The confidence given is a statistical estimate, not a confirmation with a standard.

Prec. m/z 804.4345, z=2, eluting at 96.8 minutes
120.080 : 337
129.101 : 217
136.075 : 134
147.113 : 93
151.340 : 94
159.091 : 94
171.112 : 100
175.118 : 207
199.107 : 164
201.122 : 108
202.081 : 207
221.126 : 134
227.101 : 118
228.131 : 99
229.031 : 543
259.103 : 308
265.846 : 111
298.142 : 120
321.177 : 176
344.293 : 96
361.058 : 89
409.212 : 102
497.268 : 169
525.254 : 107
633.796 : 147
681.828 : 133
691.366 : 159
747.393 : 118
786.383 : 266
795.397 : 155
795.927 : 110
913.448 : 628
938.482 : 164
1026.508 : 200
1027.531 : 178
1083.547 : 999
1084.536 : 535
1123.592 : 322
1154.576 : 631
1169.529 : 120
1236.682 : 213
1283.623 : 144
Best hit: NSGLLGKLEDFISSK (0.99)
Mods: none
Elemental formula: C71H118N18O24
Calculated monoisotopic mass: 1606.8566 Da
Mass error: -1.4 ppm
Bonds covered: 8 of 14
Protein match: Kinase non-catalytic C-lobe domain-containing protein 1 (KNDC1, Q76NI1)
Position in protein: 1338-1352
Order not shown by the fragments: N1-S2, G6-K7, L8-D10, F11-I12
Fragment assignments: 120.080 [imm(F)], 129.101 [y1-H2O], 147.113 [y1], 202.081 [b2], 259.103 [b3], 321.177 [y3], 795.927 [precursor-NH3++], 938.482 [y8], 1027.531 [b10], 1123.592 [y10], 1236.682 [y11]

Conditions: Organism(s): Homo sapiens. The digestion used trypsin. For these measurements the instrument was Orbitrap Eclipse and fragmentation was done by HCD.